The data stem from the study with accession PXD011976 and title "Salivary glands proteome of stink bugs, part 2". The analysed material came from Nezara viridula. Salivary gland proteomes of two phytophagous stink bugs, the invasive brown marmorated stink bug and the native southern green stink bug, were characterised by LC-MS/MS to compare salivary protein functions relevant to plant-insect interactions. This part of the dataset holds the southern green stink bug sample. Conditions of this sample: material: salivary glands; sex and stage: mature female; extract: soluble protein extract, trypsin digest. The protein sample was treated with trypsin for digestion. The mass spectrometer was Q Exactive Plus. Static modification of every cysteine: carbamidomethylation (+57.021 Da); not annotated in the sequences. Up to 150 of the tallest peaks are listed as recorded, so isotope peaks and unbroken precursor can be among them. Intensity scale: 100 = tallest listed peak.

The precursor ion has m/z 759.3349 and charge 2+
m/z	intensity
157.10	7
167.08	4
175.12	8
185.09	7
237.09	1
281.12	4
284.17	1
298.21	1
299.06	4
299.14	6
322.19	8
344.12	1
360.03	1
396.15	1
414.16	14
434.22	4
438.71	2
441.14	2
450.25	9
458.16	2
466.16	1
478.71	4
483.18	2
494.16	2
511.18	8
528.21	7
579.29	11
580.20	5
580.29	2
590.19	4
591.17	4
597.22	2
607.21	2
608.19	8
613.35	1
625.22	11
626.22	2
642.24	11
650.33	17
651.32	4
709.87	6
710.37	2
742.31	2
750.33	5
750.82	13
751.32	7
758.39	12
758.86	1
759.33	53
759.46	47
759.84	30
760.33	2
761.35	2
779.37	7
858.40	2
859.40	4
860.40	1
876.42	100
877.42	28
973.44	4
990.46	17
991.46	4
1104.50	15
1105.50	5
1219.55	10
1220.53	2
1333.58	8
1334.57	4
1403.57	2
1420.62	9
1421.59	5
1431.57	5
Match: PSNDNNPEAEQFR, probability 99%
Modified residues: none
Calculated monoisotopic mass: 1516.6542 Da
Explained intensity: 76%
Order not fixed by the main ion series: none
Matched peaks: y7 at 876.42, p++ at 759.33, p++ isotope at 759.84, y7 isotope at 877.42, y8 at 990.46, y5 at 650.33, y9 at 1104.50, b4 at 414.16, p-NH3++ at 750.82, b6-NH3 at 625.22, y4 at 579.29, b6 at 642.24, y10 at 1219.55, y3 at 450.25, y12 at 1420.62, y11 at 1333.58, y2 at 322.19, b5-NH3 at 511.18, y1 at 175.12, p-NH3++ isotope at 751.32, y6 at 779.37, b2 at 185.09, b5 at 528.21, a2 at 157.10, b3 at 299.14, y9 isotope at 1105.50, p-H2O++ at 750.33, y8-NH3 at 973.44, b3-H2O at 281.12, y8 isotope at 991.46, b2-H2O at 167.08, y7-NH3 at 859.40, y7++ at 438.71, y7-H2O at 858.40, y12-NH3 at 1403.57, NDNN internal at 458.16, b6-NH3 isotope at 626.22, y6-H2O at 761.35, y4 isotope at 580.29, b4-H2O at 396.15, NDN internal at 344.12